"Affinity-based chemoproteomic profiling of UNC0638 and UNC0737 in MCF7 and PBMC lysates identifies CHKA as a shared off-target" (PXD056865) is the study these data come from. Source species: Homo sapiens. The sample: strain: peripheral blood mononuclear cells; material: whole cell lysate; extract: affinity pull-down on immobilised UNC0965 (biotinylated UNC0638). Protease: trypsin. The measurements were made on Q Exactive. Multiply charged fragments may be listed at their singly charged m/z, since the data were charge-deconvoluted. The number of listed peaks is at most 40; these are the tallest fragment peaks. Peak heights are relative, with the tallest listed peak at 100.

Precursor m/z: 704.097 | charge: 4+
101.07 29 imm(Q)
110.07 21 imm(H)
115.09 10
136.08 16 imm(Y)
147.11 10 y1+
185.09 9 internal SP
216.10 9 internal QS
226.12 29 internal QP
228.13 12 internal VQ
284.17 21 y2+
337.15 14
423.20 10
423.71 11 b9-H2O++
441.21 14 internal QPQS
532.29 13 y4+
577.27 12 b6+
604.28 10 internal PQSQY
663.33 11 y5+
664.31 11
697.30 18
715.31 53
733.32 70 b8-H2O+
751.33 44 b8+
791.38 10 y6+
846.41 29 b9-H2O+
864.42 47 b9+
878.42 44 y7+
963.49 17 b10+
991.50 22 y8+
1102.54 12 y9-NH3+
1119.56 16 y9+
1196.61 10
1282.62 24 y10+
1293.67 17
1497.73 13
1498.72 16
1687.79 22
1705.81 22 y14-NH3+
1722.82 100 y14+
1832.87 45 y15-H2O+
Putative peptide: GHSPPTSSLVQPQSQYQLSQMTFHK
Conf.: near certain
Mods: none
Formula: C123H189N35O39S
Cleavages seen: 14 of 24
Source protein: Tyrosine-protein kinase JAK3 (JAK3, P52333)
Organism: Homo sapiens
Precursor neutral mass: 2812.359 Da
Stretches of unproven order: G1-T6, P12-Q15, T22-F23